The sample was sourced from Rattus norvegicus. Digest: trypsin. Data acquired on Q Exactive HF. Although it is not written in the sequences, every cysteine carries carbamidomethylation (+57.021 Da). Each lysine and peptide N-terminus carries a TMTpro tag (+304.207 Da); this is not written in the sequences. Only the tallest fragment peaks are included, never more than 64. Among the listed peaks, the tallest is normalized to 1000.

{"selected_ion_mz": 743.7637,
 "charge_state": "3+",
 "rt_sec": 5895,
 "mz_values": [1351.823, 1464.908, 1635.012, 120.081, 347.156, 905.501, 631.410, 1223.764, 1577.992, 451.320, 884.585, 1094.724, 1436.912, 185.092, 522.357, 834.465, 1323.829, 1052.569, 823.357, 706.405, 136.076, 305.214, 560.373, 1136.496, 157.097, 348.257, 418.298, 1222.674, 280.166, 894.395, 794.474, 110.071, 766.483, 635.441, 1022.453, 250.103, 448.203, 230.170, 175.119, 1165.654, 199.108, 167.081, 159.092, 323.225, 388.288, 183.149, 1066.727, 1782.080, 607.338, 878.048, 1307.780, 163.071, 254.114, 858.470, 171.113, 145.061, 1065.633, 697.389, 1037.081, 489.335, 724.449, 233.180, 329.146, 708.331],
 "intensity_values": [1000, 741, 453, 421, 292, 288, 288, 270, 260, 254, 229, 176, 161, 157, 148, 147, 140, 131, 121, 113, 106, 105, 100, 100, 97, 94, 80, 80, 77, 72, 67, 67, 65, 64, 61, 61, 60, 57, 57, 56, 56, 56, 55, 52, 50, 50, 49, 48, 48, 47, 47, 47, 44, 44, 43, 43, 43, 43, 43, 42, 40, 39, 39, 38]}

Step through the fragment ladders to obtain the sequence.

Precursor at m/z 743.7637 and 3+, hence neutral mass 2228.269 Da.

Start at 19.018 (water plus a proton) and follow the y series from the C-terminus:
y2 163.071: +144.053 = possibly G + S
y3 250.103: +87.032 = S
y4 347.156: +97.053 = P
y5 448.203: +101.047 = T
From the final y ion to the full peptide (MH+): 1781.07 = a stretch of undetermined residues

b-ion ladder, read starting at the N-terminus, from a single proton (1.007):
b2 884.585: +883.578 = possibly F + K(+304.21), after taking off the terminal +304.21
b4 1094.724: +210.139 = possibly L/I + P
b5 1223.764: +129.040 = E
b6 1351.823: +128.059 = Q
b7 1464.908: +113.085 = L/I
b8 1577.992: +113.084 = L/I
b9 1635.012: +57.020 = G
b10 1782.080: +147.068 = F

Putting the steps together: [gap 883.578][gap 210.139]EQLLGFTPS[gap 144.053]. This is not a full sequence. L = Leu or Ile.

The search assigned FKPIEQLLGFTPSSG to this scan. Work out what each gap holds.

- (+304.21)-FK(+304.21): calculated 883.578, observed 883.578
- PI: calculated 210.137, observed 210.139
- SG: calculated 144.053, observed 144.053
Whole peptide: calculated 2228.270 Da, measured 2228.269.

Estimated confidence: high, 99%
Matched peaks: imm(F) (120.081), y2-H2O (145.061), internal PS-CO (157.097), y2 (163.071), internal PS-H2O (167.081), internal LG (171.113), internal PS (185.092), internal TP (199.108), y3 (250.103), intact tag (305.214), y4-H2O (329.146), y4 (347.156), y5 (448.203), b7-NH3++ (724.449), b2 (884.585), a4 (1066.727), b4 (1094.724), b5 (1223.764), a6 (1323.829), b6 (1351.823), a7 (1436.912), b7 (1464.908), b8 (1577.992), b9 (1635.012), b10 (1782.080)